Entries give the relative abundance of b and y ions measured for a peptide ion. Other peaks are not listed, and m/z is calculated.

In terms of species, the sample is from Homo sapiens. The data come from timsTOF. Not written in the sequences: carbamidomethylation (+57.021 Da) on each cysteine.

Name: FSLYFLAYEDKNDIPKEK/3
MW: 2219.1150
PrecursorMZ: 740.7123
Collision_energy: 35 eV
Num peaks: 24
276.155 49 y2
348.192 88 b3
404.250 50 y3
486.280 59 y8++
501.303 61 y4
511.255 43 b4
543.793 87 y9++
608.314 60 y10++
614.387 90 y5
658.324 28 b5
689.846 55 y11++
725.365 65 y12++
771.408 54 b6
781.907 52 y13++
803.875 59 b13++
842.445 32 b7
843.457 57 y7
855.441 93 y14++
936.973 47 y15++
971.552 38 y8
993.515 100 y16++
1005.508 32 b8
1037.031 48 y17++
1037.512 55 b17++

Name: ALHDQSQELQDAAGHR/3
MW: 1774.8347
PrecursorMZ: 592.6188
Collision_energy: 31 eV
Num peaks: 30
283.140 20 b5++
312.178 20 y2
313.654 22 y6++
322.187 31 b3
369.199 21 y3
377.683 27 y7++
390.685 24 b7++
434.225 31 y8++
437.214 11 b4
440.236 41 y4
455.207 22 b8++
511.274 33 y5
511.749 33 b9++
562.776 28 y10++
565.273 31 b5
575.778 6 b10++
626.300 100 y6
652.305 23 b6
670.321 25 y12++
727.835 33 y13++
754.359 41 y7
780.363 33 b7
796.364 17 y14++
852.906 25 y15++
867.443 26 y8
909.406 53 b8
996.486 15 y9
1022.490 12 b9
1150.549 16 b10
1265.576 13 b11

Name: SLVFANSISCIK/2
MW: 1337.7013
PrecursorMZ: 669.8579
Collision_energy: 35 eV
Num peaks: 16
201.123 57 b2
260.197 44 y2
300.192 37 b3
420.228 31 y3
447.260 33 b4
507.260 38 y4
518.297 42 b5
620.344 31 y5
632.340 17 b6
707.376 100 y6
719.372 27 b7
821.419 100 y7
892.456 57 y8
1039.524 54 y9
1138.593 40 y10
1251.677 17 y11

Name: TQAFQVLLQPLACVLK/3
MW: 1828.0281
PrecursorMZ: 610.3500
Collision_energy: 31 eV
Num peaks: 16
359.265 20 y3
400.739 68 y7++
448.219 50 b4
519.296 32 y4
576.278 88 b5
590.333 58 y5
675.346 34 b6
703.417 41 y6
788.430 43 b7
800.468 100 y14++
800.470 72 y7
901.514 43 b8
928.528 27 y8
1029.573 28 b9
1041.613 50 y9
1154.697 26 y10

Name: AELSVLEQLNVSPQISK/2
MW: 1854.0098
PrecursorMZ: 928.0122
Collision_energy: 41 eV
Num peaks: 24
201.087 28 b2
234.145 32 y2
314.171 36 b3
347.229 22 y3
401.203 22 b4
475.287 42 y4
500.271 36 b5
572.340 93 y5
613.356 40 b6
659.372 100 y6
742.398 24 b7
758.441 32 y7
870.457 44 b8
872.484 88 y8
983.541 44 b9
985.568 43 y9
1097.584 25 b10
1113.626 20 y10
1196.652 25 b11
1242.669 40 y11
1283.684 19 b12
1355.753 52 y12
1541.853 13 y14
1621.880 14 b15

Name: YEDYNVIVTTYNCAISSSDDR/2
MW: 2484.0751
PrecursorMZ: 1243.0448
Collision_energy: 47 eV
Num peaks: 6
666.269 100 y6
784.315 29 b6
897.399 54 b7
1198.563 30 b10
1489.622 65 y13
1588.691 48 y14

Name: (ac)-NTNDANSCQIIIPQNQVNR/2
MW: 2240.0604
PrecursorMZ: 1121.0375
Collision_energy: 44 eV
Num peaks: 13
388.230 57 y3
558.215 38 b5
630.332 49 y5
672.258 47 b6
758.390 44 y6
855.443 74 y7
919.321 38 b8
968.527 73 y8
1081.611 29 y9
1160.464 39 b10
1273.548 100 b11
1322.754 29 y11
1386.632 43 b12

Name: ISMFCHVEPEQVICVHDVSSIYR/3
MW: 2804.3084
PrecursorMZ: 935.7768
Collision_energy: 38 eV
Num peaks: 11
724.399 40 y6
776.322 77 b6
785.873 75 b13++
839.426 38 y7
865.889 100 b14++
875.390 43 b7
976.485 58 y8
983.952 85 b16++
1004.433 39 b8
1015.504 38 y17++
1235.584 68 y10

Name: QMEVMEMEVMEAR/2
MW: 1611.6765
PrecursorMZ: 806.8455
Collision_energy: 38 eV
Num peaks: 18
246.156 51 y2
260.106 43 b2
375.199 57 y3
389.149 100 b3
488.217 43 b4
506.239 93 y4
605.308 61 y5
619.258 42 b5
734.350 41 y6
748.300 35 b6
865.391 43 y7
879.341 39 b7
994.433 46 y8
1008.383 21 b8
1125.474 84 y9
1224.542 35 y10
1353.585 25 y11
1484.625 15 y12

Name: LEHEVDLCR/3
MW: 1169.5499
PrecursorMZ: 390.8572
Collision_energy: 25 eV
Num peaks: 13
335.150 51 y2
362.169 49 b6++
380.193 26 b3
448.234 92 y3
464.719 62 y7++
509.235 100 b4
529.240 30 y8++
563.261 25 y4
608.304 17 b5
662.329 39 y5
723.331 17 b6
791.372 15 y6
928.431 17 y7

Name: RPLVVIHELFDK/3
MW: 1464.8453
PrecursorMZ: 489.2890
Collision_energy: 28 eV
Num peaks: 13
367.245 100 b3
394.701 76 y6++
451.243 89 y7++
466.314 47 b4
472.787 62 b8++
522.292 18 y4
529.329 61 b9++
565.382 58 b5
651.335 48 y5
660.377 87 b11++
678.466 32 b6
788.394 66 y6
901.478 67 y7

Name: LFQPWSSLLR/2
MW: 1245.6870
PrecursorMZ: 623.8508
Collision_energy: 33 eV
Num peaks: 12
261.160 46 b2
288.203 6 y2
389.218 8 b3
401.287 11 y3
486.271 11 b4
488.319 20 y4
575.351 38 y5
761.430 13 y6
846.414 5 b7
858.483 100 y7
986.542 26 y8
1133.610 4 y9

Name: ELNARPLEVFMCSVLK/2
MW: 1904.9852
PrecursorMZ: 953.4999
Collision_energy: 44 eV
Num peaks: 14
359.265 66 y3
428.214 46 b4
446.297 40 y4
584.315 100 b5
606.328 34 y5
681.368 41 b6
737.368 48 y6
794.452 46 b7
884.437 46 y7
923.495 32 b8
1022.563 39 b9
1112.548 32 y9
1300.672 45 b11
1547.734 27 b13

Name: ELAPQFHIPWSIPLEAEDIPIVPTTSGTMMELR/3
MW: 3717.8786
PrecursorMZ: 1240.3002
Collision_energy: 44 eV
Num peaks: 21
417.246 76 y3
612.292 73 y11++
766.894 60 y14++
823.410 41 b7
837.396 49 y7
880.950 100 y16++
936.494 38 b8
980.004 69 b17++
1037.518 73 b18++
1094.060 37 b19++
1142.586 82 b20++
1150.579 69 y21++
1199.128 73 b21++
1223.576 46 y11
1248.662 52 b22++
1250.637 42 y23++
1306.658 51 b11
1322.644 23 y12
1419.742 67 b12
1520.787 63 b28++
1532.781 59 y14